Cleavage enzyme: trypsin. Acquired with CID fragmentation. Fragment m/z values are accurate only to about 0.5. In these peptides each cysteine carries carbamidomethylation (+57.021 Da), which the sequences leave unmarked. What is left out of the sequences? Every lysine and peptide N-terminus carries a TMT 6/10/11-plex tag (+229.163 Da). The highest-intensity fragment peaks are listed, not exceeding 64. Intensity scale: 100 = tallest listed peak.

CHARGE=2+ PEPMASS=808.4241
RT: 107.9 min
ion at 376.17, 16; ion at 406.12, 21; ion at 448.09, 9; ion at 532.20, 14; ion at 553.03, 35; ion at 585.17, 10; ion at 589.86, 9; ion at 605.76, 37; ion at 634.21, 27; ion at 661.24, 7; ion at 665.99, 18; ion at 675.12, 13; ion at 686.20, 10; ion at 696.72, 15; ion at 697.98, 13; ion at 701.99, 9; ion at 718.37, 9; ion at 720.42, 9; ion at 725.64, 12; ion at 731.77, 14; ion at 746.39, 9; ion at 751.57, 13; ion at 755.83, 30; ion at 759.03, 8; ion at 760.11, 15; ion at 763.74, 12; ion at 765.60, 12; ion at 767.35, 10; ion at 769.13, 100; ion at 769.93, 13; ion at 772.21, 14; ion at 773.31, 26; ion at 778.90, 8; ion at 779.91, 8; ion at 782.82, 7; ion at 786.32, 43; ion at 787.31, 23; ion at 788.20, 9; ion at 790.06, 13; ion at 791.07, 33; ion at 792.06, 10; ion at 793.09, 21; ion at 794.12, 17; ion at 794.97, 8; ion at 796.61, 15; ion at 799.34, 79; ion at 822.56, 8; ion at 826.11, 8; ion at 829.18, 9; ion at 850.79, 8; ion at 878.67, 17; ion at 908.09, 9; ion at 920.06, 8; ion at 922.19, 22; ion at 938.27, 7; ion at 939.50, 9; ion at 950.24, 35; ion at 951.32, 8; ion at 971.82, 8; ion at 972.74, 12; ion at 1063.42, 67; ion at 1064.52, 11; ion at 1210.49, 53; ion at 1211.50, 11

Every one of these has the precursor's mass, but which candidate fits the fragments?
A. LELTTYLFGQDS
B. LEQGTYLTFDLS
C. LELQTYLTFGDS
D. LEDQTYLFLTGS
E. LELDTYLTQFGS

The answer is A. The matched b and y ions number 10 for A, 0 for B, 1 for C, 0 for D and 1 for E.

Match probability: 0.99
Explained peaks:
799.34 → prec-H2O²⁺
1063.42 → b7
1210.49 → b8
553.03 → y5
950.24 → b6
787.31 → b5
406.12 → y4
665.99 → y6
1211.50 → b8+i
1064.52 → b7+i
585.17 → b3
686.20 → b4
829.18 → y7
788.20 → b5+i
951.32 → b6+i